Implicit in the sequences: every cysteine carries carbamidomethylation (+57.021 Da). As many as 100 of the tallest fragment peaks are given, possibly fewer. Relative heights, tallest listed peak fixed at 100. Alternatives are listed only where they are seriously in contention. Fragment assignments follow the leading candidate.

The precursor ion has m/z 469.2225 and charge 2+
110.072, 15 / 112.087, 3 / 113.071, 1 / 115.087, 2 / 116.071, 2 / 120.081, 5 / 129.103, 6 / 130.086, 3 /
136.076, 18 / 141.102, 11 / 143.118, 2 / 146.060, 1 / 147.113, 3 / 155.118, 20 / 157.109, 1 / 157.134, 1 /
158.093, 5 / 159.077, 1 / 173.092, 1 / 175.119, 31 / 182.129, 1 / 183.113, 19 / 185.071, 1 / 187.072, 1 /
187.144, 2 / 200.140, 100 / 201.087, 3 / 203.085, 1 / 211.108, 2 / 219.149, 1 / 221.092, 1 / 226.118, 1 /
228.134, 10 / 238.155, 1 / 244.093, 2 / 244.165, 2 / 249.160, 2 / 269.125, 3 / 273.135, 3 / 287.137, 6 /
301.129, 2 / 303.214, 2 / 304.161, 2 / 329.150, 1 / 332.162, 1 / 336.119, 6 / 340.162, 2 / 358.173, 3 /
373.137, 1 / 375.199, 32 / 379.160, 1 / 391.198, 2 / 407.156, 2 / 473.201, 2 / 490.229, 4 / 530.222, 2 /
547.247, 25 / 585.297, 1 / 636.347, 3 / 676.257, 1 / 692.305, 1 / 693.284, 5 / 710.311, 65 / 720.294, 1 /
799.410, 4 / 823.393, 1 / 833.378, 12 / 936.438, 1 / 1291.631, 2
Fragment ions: imm(R-NH3) = 112.087; imm(Y) = 136.076; y1-H2O = 157.109; y1-NH3 = 158.093; internal-DA-CO = 159.077; internal-AE-CO = 173.092; y1 = 175.119; internal-DA = 187.072; a2 = 200.140; internal-AE = 201.087; b2-NH3 = 211.108; internal-YG = 221.092; b2 = 228.134; internal-GDA = 244.093; y2-NH3 = 287.137; y2 = 304.161; internal-YGD = 336.119; y3-NH3 = 358.173; internal-GDAE = 373.137; y3 = 375.199; b3 = 391.198; internal-YGDA = 407.156; y4-NH3 = 473.201; y4 = 490.229; y5-NH3 = 530.222; y5 = 547.247; y6-H2O = 692.305; y6-NH3 = 693.284; y6 = 710.311; y7 = 823.393
Assignment: NIYGDAER (99%)
Monoisotopic mass: 936.4301 Da
Error: +0.4 ppm
Explained intensity: 70%
Cleavages seen: 7 of 7
Neutral mass: 936.430 Da
Order not shown by the fragments: none

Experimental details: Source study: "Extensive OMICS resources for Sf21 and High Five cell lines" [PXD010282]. Species listed for the study: Spodoptera frugiperda and Trichoplusia ni. The sample: strain: Sf21; material: cells; extract: tryptic peptides, high pH reversed-phase prefractionated; method: MaxQuant Andromeda peak list, HCD FTMS. Digestion of the proteins employed trypsin. Note that fragments of known charge are reported as if singly charged.